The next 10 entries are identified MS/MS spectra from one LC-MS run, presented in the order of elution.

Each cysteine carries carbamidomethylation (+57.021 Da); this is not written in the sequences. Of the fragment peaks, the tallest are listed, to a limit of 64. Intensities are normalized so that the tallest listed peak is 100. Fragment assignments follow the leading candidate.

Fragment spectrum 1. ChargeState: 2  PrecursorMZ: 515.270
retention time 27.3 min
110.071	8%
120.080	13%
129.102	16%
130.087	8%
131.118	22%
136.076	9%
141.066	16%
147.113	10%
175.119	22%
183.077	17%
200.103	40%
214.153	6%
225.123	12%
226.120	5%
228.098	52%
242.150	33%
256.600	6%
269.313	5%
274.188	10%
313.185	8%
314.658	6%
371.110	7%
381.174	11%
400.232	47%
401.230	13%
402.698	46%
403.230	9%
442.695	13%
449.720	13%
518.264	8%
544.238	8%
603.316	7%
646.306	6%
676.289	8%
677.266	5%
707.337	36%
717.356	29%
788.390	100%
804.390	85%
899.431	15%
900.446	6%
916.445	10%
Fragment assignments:
175.12  y1+
274.19  y2+
403.23  y3+
518.26  y4+
646.31  y5+
717.36  y6+
788.39  y7+
916.45  y8+
242.15  b2+
313.19  b3+
314.66  y5-H2O++
899.43  y8-NH3+
449.72  y8-H2O++
225.12  b2-NH3+
214.15  a2+
Call: IQAAQDEVR, probability 99%

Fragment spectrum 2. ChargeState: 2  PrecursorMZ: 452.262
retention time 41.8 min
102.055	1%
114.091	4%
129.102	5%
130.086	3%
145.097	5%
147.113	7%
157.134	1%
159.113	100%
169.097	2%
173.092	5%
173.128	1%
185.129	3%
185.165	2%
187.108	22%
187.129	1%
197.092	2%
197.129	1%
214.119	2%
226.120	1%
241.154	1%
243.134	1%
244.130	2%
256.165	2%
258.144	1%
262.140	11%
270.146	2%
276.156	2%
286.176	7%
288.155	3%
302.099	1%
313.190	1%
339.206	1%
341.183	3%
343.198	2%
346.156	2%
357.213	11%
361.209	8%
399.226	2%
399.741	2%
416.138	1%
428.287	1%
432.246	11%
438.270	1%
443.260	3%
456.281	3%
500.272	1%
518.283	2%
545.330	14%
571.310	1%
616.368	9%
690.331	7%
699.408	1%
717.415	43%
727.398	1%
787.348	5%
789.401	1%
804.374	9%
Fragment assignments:
147.11  y1+
262.14  y2+
361.21  y3+
432.25  y4+
545.33  y5+
616.37  y6+
717.42  y7+
187.11  b2+
288.16  b3+
129.10  y1-H2O+
130.09  y1-NH3+
244.13  y2-H2O+
343.20  y3-H2O+
699.41  y7-H2O+
399.74  y8-H2O++
169.10  b2-H2O+
270.15  b3-H2O+
341.18  b4-H2O+
159.11  a2+
443.26  precursor-H2O++
145.10  int. TA-CO
157.13  int. AL-CO
173.09  int. TA
185.13  int. AL
256.17  int. ALA
286.18  int. TAL
357.21  int. TALA
399.23  int. LAVD
Call: SVTALAVDK, probability 99%

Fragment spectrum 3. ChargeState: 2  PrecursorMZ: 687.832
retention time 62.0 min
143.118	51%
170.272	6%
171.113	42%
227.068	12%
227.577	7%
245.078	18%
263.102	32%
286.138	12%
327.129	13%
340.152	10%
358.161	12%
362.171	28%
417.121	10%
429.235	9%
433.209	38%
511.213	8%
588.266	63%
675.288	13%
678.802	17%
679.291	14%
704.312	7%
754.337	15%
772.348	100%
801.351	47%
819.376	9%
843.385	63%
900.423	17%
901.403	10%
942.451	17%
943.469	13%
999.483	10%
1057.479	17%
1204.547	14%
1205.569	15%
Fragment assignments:
588.27  y5+
675.29  y6+
772.35  y7+
843.39  y8+
942.45  y9+
1057.48  y10+
1204.55  y11+
171.11  b2+
433.21  b4+
754.34  y7-H2O+
143.12  a2+
263.10  int. FD
286.14  int. DVA
327.13  int. PND
362.17  int. VFD
511.21  int. PSPND
Call: AVFDVAPSPNDDK, probability 99%

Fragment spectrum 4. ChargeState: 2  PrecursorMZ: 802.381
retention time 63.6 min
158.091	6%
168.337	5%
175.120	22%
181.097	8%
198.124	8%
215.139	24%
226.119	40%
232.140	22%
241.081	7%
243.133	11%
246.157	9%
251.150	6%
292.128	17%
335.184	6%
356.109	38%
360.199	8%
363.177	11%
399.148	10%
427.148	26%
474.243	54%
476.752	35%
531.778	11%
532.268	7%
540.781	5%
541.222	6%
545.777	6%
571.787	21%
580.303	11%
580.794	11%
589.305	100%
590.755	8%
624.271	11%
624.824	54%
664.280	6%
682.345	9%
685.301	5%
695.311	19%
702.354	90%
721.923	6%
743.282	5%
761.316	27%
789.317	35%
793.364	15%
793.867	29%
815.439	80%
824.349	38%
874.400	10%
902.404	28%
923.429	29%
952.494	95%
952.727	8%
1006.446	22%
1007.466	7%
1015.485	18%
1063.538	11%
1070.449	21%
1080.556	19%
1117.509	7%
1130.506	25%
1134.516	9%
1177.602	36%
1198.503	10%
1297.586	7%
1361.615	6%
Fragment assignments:
175.12  y1+
246.16  y2+
360.20  y3+
474.24  y4+
702.35  y6+
815.44  y7+
952.49  y8+
476.75  y8++
1080.56  y9+
540.78  y9++
1177.60  y10+
589.31  y10++
624.82  y11++
682.35  y12++
241.08  b2+
356.11  b3+
427.15  b4+
789.32  b7+
902.40  b8+
1015.49  b9+
1130.51  b10+
158.09  y1-NH3+
1063.54  y9-NH3+
531.78  y9-H2O++
532.27  y9-NH3++
580.30  y10-H2O++
580.79  y10-NH3++
399.15  a4+
874.40  a8+
793.36  precursor-H2O++
793.87  precursor-NH3++
198.12  int. PQ-CO
226.12  int. PQ
251.15  int. HL
363.18  int. PQH
Call: [-17.0265]-QEDAPQHLLDNNAR, probability 99%

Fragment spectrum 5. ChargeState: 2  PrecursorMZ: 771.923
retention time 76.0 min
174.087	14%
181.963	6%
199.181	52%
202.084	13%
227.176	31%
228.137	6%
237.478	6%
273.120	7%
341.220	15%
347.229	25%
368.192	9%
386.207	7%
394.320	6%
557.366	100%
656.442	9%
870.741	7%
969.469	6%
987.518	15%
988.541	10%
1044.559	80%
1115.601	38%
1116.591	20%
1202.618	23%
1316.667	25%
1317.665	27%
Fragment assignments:
347.23  y3+
557.37  y5+
656.44  y6+
987.52  y9+
1044.56  y10+
1115.60  y11+
1202.62  y12+
1316.67  y13+
227.18  b2+
341.22  b3+
969.47  b10-NH3+
199.18  a2+
174.09  int. NS-CO
202.08  int. NS
273.12  int. NSA
1317.67  y13+ iso1
Call: LLNSAGSDEVPISIK, probability 99%

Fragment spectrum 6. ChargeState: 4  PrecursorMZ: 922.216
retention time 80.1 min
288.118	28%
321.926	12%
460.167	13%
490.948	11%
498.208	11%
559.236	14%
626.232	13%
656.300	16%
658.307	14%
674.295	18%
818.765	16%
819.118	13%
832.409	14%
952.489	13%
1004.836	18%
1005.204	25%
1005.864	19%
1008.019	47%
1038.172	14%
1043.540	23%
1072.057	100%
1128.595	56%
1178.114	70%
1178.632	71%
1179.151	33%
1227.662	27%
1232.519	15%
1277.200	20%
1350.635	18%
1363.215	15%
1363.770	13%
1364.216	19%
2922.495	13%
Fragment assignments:
832.41  y8+
1008.02  y19++
1043.54  y20++
1072.06  y21++
1128.60  y22++
1178.11  y23++
1227.66  y24++
818.77  y24+++
1277.20  y25++
1363.22  y27++
1004.84  y30+++
288.12  b3+
674.30  b7+
1232.52  b13+
656.30  b7-H2O+
Call: TGESAEVSAEGDVVVLGAPARPEGPLEVHDVTANNAK, probability 90%

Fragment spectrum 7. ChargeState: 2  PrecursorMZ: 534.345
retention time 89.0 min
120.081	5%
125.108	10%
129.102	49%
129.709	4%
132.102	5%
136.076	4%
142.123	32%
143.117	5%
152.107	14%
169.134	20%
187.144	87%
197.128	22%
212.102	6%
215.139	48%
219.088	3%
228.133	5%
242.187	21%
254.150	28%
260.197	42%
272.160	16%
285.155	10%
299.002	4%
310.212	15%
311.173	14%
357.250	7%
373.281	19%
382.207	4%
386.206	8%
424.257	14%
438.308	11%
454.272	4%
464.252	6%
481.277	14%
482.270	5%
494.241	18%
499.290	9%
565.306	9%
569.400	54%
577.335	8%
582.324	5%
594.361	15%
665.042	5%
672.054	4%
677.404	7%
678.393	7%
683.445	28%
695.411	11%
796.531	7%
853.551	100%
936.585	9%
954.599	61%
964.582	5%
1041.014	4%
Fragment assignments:
132.10  y1+
260.20  y2+
373.28  y3+
569.40  y5+
683.45  y6+
796.53  y7+
853.55  y8+
954.60  y9+
215.14  b2+
272.16  b3+
499.29  b5+
695.41  b7+
936.59  b9+
242.19  y2-H2O+
197.13  b2-H2O+
254.15  b3-H2O+
481.28  b5-H2O+
677.40  b7-H2O+
187.14  a2+
212.10  int. NP
228.13  int. LN
285.16  int. GLN
310.21  int. PVL
311.17  int. NPV
382.21  int. GLNP
386.21  int. TGLN
424.26  int. LNPV
438.31  int. PVLK
Call: LTGLNPVLKL, probability 99%

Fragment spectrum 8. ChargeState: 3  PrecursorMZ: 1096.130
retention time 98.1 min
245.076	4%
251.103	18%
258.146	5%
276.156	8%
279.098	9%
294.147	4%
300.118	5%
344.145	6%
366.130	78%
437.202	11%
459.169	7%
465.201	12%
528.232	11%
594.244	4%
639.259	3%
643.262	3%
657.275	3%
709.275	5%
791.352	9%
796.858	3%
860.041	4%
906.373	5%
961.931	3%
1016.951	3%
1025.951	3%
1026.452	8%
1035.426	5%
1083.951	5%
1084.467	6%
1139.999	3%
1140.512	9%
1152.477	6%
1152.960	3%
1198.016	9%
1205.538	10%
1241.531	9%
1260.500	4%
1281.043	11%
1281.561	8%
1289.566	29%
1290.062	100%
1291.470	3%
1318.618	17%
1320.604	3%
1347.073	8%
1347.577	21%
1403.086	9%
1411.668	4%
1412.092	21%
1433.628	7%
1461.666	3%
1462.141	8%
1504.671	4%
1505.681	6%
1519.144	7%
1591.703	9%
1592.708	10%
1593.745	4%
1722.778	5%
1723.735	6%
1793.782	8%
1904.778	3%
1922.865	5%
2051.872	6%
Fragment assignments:
276.16  y2+
791.35  y6+
906.37  y7+
1035.43  y8+
1205.54  y10+
1318.62  y11+
1433.63  y12+
1504.67  y13+
1591.70  y14+
1722.78  y15+
1793.78  y16+
1025.95  y18++
1140.00  y20++
1289.57  y23++
1347.07  y24++
251.10  b2+
366.13  b3+
465.20  b4+
594.24  b5+
709.28  b6+
258.15  y2-H2O+
1016.95  y18-H2O++
1281.04  y23-NH3++
1403.09  y25-NH3++
437.20  a4+
245.08  int. ED
279.10  int. YD
300.12  int. DPS
344.15  int. DVE
528.23  int. PSDLD
657.28  int. PSDLDE
1026.45  y18++ iso1
1347.58  y24++ iso1
1505.68  y13+ iso1
1592.71  y14+ iso1
Call: SYDVEDPSDLDEQAMSADLGLEDERDDEK, probability 99%

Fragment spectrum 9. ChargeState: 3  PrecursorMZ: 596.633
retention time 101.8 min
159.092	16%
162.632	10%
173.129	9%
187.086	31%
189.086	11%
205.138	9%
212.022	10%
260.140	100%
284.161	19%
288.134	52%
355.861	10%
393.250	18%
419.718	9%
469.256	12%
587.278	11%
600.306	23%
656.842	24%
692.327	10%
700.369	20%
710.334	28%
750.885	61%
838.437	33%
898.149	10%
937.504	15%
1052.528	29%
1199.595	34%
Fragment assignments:
393.25  y3+
710.33  y6+
838.44  y7+
419.72  y7++
937.50  y8+
469.26  y8++
1052.53  y9+
1199.60  y10+
600.31  y10++
656.84  y11++
700.37  y12++
750.89  y13++
288.13  b2+
692.33  y6-H2O+
260.14  a2+
189.09  int. TS
159.09  imm W
Call: TWTSIFDVKDSDFVK, probability 99%

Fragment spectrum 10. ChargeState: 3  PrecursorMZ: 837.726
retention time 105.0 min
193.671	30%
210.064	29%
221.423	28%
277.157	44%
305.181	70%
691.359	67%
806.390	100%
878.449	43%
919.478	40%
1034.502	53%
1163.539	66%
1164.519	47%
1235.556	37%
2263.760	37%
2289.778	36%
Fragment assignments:
305.18  y3+
691.36  y7+
806.39  y8+
919.48  y9+
1034.50  y10+
1163.54  y11+
277.16  b2+
1164.52  b11+
Call: LYMSATPMPDGLAEDIDSGEISAK, probability 90%

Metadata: The study's record names Ramazzottius varieornatus and Hypsibius exemplaris. Conditions of this sample: material: storage cells; treatment: starved 48 h. Proteins were proteolysed with trypsin. The fragmentation method was HCD, and the measurements were made on Orbitrap Exploris 480.